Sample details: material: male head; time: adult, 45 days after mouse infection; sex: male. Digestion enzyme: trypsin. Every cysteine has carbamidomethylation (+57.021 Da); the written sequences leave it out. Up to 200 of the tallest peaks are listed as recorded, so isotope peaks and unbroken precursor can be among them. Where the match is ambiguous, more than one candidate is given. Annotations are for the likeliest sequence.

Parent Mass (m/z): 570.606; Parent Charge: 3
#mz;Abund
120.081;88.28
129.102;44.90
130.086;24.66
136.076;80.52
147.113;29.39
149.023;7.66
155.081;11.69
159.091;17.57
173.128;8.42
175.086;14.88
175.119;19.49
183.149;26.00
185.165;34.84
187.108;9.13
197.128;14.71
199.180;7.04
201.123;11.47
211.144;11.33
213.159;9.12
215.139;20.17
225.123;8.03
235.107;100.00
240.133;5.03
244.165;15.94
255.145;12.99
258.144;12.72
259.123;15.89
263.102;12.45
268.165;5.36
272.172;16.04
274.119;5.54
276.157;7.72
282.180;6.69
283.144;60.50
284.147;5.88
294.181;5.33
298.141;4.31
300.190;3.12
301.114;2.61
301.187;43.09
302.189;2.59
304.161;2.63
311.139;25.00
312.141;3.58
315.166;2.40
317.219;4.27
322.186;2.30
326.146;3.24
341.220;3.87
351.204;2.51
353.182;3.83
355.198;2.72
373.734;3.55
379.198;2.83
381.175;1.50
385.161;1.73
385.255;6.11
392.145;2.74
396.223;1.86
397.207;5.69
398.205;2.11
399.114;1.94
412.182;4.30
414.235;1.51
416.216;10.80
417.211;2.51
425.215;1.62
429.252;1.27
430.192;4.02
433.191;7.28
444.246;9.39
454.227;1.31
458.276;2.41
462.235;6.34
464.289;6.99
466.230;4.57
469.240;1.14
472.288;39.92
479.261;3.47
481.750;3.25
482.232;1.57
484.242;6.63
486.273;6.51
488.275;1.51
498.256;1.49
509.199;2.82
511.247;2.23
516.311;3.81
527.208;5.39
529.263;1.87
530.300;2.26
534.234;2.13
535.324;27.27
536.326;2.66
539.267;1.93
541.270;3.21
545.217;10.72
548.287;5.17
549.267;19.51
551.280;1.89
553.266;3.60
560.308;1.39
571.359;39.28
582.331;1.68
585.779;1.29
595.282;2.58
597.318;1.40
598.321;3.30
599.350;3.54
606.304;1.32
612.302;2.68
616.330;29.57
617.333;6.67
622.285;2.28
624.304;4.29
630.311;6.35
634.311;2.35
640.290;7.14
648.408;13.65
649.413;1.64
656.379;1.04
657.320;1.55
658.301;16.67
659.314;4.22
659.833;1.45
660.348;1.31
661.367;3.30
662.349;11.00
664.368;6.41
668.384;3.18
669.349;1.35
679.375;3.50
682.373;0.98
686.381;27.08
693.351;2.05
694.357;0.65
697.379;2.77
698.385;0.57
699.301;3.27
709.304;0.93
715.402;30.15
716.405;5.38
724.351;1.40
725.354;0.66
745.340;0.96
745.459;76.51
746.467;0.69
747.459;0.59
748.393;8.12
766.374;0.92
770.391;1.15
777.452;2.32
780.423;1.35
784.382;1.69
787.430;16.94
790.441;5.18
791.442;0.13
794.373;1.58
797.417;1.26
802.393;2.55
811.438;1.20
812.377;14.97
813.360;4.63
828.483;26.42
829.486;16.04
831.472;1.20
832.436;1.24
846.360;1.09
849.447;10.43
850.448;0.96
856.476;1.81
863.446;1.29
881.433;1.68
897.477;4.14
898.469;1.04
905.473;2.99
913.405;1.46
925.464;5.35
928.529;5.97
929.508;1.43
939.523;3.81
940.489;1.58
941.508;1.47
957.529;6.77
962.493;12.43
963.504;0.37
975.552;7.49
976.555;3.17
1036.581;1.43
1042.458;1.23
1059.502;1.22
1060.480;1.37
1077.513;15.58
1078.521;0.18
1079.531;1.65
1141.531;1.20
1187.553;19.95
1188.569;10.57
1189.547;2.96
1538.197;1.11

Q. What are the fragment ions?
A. imm. F (120.08); y1-H2O (129.10); y1-NH3 (130.09); y1 (147.11); imm. W (159.09); a2 (235.11); y2-H2O (258.14); b2 (263.10); y2 (276.16); int QDG (301.11); b3 (392.15); int GDKL (414.24); int DKLS (444.25); y3 (462.24); y8(2+) (481.75); y9(2+) (539.27); y4 (549.27); y11(2+) (659.83); y5 (662.35); y12(2+) (724.35); y6 (790.44); y6 M+1 (791.44); y7 (905.47); y8 (962.49); y8 M+1 (963.50); y9-H2O (1059.50); y9 (1077.51); y9 M+1 (1078.52)

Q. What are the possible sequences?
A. DFELQDGDKLSWEK - very strong, 99%
Another precursor seems to contribute: YFLVSIDGPK (2+, m/z 569.81): y2 (244.17); y3 (301.19); b2 (311.14); y4 (416.22); y6 (616.33); y7 (715.40); y8 (828.48); y9 (975.55)